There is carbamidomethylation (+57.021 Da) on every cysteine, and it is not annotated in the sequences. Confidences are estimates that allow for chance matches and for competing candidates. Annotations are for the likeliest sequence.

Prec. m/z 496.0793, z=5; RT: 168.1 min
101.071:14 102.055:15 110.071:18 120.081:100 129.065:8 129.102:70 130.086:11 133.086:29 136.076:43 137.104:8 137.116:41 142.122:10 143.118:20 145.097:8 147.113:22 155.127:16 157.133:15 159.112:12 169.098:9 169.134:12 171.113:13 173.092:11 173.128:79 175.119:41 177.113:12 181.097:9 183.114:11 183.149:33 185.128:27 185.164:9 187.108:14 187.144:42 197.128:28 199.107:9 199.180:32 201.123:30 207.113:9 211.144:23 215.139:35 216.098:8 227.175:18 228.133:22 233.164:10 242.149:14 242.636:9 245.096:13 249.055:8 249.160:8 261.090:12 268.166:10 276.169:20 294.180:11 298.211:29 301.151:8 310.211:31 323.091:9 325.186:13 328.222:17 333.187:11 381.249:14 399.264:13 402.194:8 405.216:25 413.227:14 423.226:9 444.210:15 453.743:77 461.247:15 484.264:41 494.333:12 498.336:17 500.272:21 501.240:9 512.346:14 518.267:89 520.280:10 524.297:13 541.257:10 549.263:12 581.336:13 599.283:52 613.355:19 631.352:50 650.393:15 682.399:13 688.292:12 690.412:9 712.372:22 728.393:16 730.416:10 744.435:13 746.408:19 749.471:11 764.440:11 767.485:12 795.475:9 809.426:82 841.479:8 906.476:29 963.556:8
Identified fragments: 175.119 y1; 276.169 y2; 413.227 y3; 207.113 y3^2; 484.264 y4; 242.636 y4^2; 599.283 y5; 712.372 y6; 809.426 y7; 405.216 y7^2; 906.476 y8; 453.743 y8^2; 215.139 b2; 328.222 b3; 512.346 b5; 197.128 b2-18; 310.211 b3-18; 494.333 b5-18; 187.144 a2; 298.211 int. LLA; 301.151 int. NSV; 325.186 int. PLN; 423.226 int. PPID; 110.071 Imm-H; 120.081 Imm-F
Candidate peptides:
1) LTLLAPLNSVFKDGTPPIDAHTR [almost certain]
Modifications: none; Formula: C112H182N30O33; Matched intensity: 37%; Backbone bonds with an ion: 11 of 22; Protein: Transforming growth factor-beta-induced protein ig-h3 (TGFBI, Q15582); Position in protein: 410-432; Protein's organism: Homo sapiens; Precursor neutral mass: 2475.360 Da; Order not shown by the fragments: L1-T2, L4-A5, P6-T15

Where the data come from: The origin of the sample is Homo sapiens. Sample conditions: material: breast tumour tissue (FFPE) spiked with super-SILAC mix. The digesting enzyme was trypsin. The fragments were produced by HCD.